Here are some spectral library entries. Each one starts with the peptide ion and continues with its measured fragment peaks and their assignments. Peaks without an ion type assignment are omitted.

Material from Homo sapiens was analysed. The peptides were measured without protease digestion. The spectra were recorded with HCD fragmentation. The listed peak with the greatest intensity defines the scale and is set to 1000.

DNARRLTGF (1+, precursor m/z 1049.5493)
230.077 13 "b2" | 457.218 36 "b4" | 576.313 11 "y5-NH3" | 593.340 118 "y5"
596.294 13 "b5-NH3" | 613.316 32 "b5" | 749.438 17 "y6" | 820.480 32 "y7"
866.455 10 "b8-H2O" | 867.442 35 "b8-NH3" | 884.474 58 "b8" | 916.514 11 "y8-H2O"
917.495 174 "y8-NH3" | 934.522 381 "y8" | 1031.538 493 "precursor-H2O" | 1032.522 1000 "precursor-NH3"
Estimated confidence: almost certain, 99%

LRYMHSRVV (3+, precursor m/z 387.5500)
110.071 844 "imm. H" | 136.076 141 "imm. Y" | 217.154 42 "y2" | 244.141 92 "int SR"
253.166 303 "b2-NH3" | 270.193 280 "b2" | 290.170 47 "y5-H2O++" | 299.177 136 "y5++"
343.207 42 "int SRV" | 351.182 47 "b5++" | 373.261 81 "y3" | 381.199 41 "int HSR"
381.546 135 "precursor-H2O+++" | 405.261 147 "a3" | 416.226 94 "b3-NH3" | 433.256 344 "b3"
460.288 1000 "y4" | 464.234 119 "b7-NH3++" | 472.751 80 "b7++" | 515.770 84 "y8-NH3++"
524.282 84 "y8++" | 536.302 384 "a4" | 564.297 407 "b4" | 579.334 76 "y5-H2O"
597.348 370 "y5"
Estimated confidence: almost certain, 99%

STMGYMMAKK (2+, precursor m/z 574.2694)
129.102 249 "y1-H2O" | 136.076 194 "imm. Y" | 147.113 119 "y1" | 161.092 356 "a2"
171.077 93 "b2-H2O" | 189.070 66 "int MG" | 189.087 207 "b2" | 275.208 152 "y2"
302.119 121 "b3-H2O" | 346.245 132 "y3" | 352.134 102 "int MGY" | 477.285 127 "y4"
480.229 253 "y8++" | 608.326 191 "y5" | 771.395 181 "y6" | 828.412 1000 "y7"
959.452 648 "y8"
Estimated confidence: almost certain, 99%

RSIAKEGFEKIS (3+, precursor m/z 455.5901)
120.081 410 "imm. F" | 129.113 94 "a1" | 187.072 119 "int EG" | 219.136 160 "y2"
240.134 372 "int KE-H2O" | 258.147 139 "int KE" | 329.230 90 "a3" | 334.199 456 "b6-H2O++"
334.693 128 "b6-NH3++" | 343.206 425 "b6++" | 347.233 147 "y3" | 357.226 398 "b3"
400.266 394 "a4" | 428.262 983 "b4" | 449.587 108 "precursor-H2O+++" | 476.265 89 "y4"
495.775 235 "y9-H2O++" | 500.772 101 "b9-H2O++" | 509.774 240 "b9++" | 556.360 579 "b5"
564.816 312 "b10-H2O++" | 573.817 1000 "b10++" | 621.357 136 "b11-H2O++" | 630.361 179 "b11++"
680.366 129 "y6" | 685.400 228 "b6" | 742.424 95 "b7" | 889.480 91 "b8"
990.541 101 "y9-H2O" | 1018.536 328 "b9"
Estimated confidence: almost certain, 99%

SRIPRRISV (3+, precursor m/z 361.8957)
112.087 120 "imm. R-NH3" | 118.086 354 "y1" | 205.119 270 "y2" | 227.114 850 "b2-NH3"
244.140 514 "b2" | 305.693 174 "b5++" | 355.895 128 "precursor-H2O+++" | 356.225 170 "precursor-NH3+++"
357.224 333 "b3" | 364.234 189 "y6++" | 375.230 1000 "b6-NH3++" | 383.743 158 "b6++"
420.773 507 "y7++" | 431.774 304 "b7-NH3++" | 475.289 426 "b8-NH3++" | 490.315 517 "y8-NH3++"
710.431 323 "y6-NH3"
Estimated confidence: almost certain, 99%